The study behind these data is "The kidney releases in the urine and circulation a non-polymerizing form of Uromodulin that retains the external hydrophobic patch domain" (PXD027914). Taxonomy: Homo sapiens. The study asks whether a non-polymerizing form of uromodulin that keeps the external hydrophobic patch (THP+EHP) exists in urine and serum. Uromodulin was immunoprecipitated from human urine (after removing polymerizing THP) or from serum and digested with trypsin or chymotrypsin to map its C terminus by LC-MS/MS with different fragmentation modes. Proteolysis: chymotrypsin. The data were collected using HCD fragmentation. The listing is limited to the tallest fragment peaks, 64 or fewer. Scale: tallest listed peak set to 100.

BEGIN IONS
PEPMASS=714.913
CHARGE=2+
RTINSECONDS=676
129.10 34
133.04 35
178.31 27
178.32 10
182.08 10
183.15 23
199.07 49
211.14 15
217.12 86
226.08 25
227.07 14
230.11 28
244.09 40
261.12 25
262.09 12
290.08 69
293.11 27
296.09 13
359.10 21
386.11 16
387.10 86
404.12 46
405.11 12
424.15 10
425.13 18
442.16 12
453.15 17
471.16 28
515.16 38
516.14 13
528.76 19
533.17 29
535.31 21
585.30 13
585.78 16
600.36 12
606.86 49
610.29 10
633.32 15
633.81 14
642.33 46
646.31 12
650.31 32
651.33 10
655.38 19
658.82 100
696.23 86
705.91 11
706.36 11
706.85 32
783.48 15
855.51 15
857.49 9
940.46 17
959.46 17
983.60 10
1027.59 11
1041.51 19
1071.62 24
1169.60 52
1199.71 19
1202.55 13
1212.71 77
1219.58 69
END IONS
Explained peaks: 217.12 y2 +PT, 857.49 y8, 1071.62 y10 +TI, 1199.71 y11 +K, 600.36 y11^2+, 230.11 b2 +TQ, 1027.59 b9, 1212.71 b11 +GK, 606.86 b11^2+, 655.38 b12^2+ +P, 705.91 prec-H2O^2+
Assignment: TQKTIDRLAGKPT - very strong
Modifications: none | Share of listed intensity explained: 19% | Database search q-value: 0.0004 | Residues whose order the peaks leave open: T1-Q2, T4-I5, D6-A9, G10-K11